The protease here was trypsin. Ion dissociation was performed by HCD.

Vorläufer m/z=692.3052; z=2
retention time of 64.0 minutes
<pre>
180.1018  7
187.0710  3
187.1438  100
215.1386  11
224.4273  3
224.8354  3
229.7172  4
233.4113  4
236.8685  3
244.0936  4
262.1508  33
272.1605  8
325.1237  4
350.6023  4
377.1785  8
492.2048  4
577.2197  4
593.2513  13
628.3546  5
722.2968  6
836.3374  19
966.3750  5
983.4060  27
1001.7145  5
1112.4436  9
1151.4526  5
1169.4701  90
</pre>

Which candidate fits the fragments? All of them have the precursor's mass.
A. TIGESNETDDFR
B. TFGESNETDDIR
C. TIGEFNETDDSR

Which one? C, TIGEFNETDDSR. Totals of matched b and y ions: 6 for A, 0 for B and 11 for C.

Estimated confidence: 0.99
Identified fragments:
187.07  GE internal
187.14  a2
215.14  b2
244.09  NE internal
262.15  y2
272.16  b3
377.18  y3
492.20  y4
593.25  y5
722.30  y6
836.34  y7
966.38  y8-NH3
983.41  y8
1112.44  y9
1151.45  y10-H2O
1169.47  y10